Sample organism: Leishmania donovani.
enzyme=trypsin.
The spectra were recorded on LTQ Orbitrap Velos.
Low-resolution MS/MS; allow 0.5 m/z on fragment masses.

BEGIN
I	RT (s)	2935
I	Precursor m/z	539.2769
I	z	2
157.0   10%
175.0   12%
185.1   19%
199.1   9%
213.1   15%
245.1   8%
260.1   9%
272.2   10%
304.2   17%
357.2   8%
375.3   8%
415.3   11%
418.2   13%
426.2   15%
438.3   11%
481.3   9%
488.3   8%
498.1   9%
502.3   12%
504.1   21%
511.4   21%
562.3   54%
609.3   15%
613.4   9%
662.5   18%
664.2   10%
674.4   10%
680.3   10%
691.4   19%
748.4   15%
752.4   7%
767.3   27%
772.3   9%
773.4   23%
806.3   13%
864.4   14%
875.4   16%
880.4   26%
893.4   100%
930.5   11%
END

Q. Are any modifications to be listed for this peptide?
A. No, none.

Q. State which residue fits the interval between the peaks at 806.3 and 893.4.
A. It works out to 87.1, which fits serine (S) (residue mass 87.0).

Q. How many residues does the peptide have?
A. 11 residues long.

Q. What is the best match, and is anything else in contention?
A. ALSDEGSSALK, 99%

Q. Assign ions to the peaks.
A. 893.4: y9 | 562.3: y6 | 691.4: y7 | 185.1: b2 | 875.4: y9-H2O | 418.2: y4 | 806.3: y8 | 157.0: a2 | 272.2: b3 | 260.1: y2 | 498.1: b5-H2O